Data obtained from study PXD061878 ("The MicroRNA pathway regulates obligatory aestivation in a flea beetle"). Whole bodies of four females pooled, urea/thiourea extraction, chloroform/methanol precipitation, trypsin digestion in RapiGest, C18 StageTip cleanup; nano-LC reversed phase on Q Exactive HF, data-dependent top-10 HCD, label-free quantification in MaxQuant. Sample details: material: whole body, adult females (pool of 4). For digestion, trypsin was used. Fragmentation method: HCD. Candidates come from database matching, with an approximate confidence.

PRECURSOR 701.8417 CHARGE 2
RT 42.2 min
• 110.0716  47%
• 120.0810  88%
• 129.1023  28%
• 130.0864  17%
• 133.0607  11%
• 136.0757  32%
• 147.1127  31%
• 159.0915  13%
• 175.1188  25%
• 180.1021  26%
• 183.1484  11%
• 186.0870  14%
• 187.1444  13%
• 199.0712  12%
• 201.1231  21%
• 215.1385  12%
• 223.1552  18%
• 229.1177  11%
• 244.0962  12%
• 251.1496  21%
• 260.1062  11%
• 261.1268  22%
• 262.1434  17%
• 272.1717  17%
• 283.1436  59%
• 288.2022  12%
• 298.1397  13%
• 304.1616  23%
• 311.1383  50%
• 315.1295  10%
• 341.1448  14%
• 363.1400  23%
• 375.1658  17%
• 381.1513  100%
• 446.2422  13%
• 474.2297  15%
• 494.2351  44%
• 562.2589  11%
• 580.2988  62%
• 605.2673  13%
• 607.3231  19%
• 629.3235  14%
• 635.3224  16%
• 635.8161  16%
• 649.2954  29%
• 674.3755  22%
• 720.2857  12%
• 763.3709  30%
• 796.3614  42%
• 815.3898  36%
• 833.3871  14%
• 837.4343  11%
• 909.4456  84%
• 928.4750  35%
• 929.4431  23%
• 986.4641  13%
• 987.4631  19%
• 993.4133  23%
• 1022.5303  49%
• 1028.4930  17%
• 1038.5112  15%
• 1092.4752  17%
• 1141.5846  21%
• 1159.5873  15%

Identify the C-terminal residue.
Lysine, symbol K.

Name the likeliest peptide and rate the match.
DQHILFSGGWDK - very high, 99%

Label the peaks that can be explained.
* 110.0716 = imm(H)
* 120.0810 = imm(F)
* 129.1023 = y(1)-H2O
* 130.0864 = y(1)-NH3
* 147.1127 = y(1)
* 159.0915 = imm(W)
* 223.1552 = int. HI-CO
* 251.1496 = int. HI
* 363.1400 = b(3)-H2O
* 381.1513 = b(3)
* 494.2351 = b(4)
* 562.2589 = y(5)
* 580.2988 = y(10)^2
* 607.3231 = b(5)
* 635.3224 = y(11)-H2O^2
* 635.8161 = y(11)-NH3^2
* 649.2954 = y(6)
* 796.3614 = y(7)
* 909.4456 = y(8)
* 1022.5303 = y(9)
* 1141.5846 = y(10)-H2O
* 1159.5873 = y(10)